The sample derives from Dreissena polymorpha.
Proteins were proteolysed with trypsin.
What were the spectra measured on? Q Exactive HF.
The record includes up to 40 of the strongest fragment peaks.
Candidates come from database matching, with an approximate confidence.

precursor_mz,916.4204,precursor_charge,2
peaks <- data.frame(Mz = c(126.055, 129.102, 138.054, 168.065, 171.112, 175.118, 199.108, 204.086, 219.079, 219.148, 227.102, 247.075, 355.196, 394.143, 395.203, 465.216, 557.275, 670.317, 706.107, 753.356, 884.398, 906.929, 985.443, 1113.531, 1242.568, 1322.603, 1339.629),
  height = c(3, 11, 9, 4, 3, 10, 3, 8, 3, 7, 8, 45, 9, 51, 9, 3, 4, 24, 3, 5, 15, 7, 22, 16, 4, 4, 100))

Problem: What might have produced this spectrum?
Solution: MDFVPEKTMQTEGYR (high)

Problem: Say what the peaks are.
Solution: 175.118 (y1), 199.108 (internal PE-CO), 219.079 (a2), 227.102 (internal PE), 247.075 (b2), 355.196 (internal PEK), 394.143 (b3), 395.203 (y3), 557.275 (y9(2+)), 670.317 (y11(2+)), 753.356 (y6), 884.398 (y7), 985.443 (y8), 1113.531 (y9), 1242.568 (y10), 1322.603 (y11-NH3), 1339.629 (y11)

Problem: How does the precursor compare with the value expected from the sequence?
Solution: Theoretical m/z 916.4213; mass error -1.0 ppm.